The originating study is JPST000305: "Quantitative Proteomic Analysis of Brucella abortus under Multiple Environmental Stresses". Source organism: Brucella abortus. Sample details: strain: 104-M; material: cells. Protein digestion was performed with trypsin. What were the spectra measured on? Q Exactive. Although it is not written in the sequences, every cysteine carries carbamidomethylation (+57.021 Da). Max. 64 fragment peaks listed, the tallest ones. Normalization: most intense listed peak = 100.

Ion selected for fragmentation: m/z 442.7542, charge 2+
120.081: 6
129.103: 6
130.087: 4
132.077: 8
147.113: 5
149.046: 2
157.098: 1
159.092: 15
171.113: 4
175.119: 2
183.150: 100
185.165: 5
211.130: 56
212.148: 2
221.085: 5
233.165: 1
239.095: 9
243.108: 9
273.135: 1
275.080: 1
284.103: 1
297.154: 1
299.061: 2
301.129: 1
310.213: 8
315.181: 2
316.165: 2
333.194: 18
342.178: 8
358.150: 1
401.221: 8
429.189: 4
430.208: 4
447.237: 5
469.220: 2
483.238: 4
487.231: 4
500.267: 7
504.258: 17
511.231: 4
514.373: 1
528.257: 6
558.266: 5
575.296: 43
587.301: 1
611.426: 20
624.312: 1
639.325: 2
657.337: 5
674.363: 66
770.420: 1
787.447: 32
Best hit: PLVAGNWK
Probability correct: 0.99
Lower-ranked matches: none
Modified residues: none
Elemental formula: C42H65N11O10
Calculated monoisotopic mass: 883.4916 Da
Mass error: +2.6 ppm
Matched intensity: 70%
Bonds covered: 7 of 7
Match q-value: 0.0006
Taxon: Brucella abortus
Observed mass: 883.494 Da
Order not shown by the fragments: none
Ion assignments: 129.103 (y1-18), 130.087 (y1-17), 147.113 (y1), 159.092 (Imm-W), 171.113 (internal VA), 183.150 (a2), 243.108 (internal AGN), 273.135 (internal NW-28), 301.129 (internal NW), 310.213 (b3), 315.181 (y2-18), 316.165 (y2-17), 333.194 (y2), 342.178 (internal VAGN), 358.150 (internal GNW), 429.189 (internal AGNW), 430.208 (y3-17), 447.237 (y3), 487.231 (y4-17), 504.258 (y4), 558.266 (y5-17), 575.296 (y5), 657.337 (y6-17), 674.363 (y6), 770.420 (y7-17), 787.447 (y7)